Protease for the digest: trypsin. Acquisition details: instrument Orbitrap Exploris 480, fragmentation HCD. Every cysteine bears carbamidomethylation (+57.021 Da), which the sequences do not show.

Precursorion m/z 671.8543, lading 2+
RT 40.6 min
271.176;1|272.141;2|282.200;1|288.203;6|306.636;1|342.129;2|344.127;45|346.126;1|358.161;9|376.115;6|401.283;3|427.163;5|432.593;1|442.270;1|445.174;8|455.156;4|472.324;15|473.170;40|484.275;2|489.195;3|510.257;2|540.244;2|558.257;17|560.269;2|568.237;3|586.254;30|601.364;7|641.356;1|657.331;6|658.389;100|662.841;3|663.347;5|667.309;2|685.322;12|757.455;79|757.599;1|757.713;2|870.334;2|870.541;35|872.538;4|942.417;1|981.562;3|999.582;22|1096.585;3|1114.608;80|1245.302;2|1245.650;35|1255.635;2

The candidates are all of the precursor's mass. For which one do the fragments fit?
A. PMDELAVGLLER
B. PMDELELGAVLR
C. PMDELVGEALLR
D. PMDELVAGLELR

The peptide is PMDELVGEALLR (C).

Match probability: 99%
Peak identities: y6+ = 658.389, y10+ = 1114.608, y7+ = 757.455, b3+ = 344.127, b4+ = 473.170, y8+ = 870.541, y11+ = 1245.650, b5+ = 586.254, y9+ = 999.582, a5+ = 558.257, y4+ = 472.324, b6+ = 685.322, DEL internal = 358.161, a4+ = 445.174, y5+ = 601.364, a6+ = 657.331, y2+ = 288.203, MDE internal = 376.115, precursor-NH3++ = 663.347, b4-H2O+ = 455.156, y3+ = 401.283, b5-H2O+ = 568.237, b6-H2O+ = 667.309, y2-NH3+ = 271.176, b9+ = 942.417, y6-NH3+ = 641.356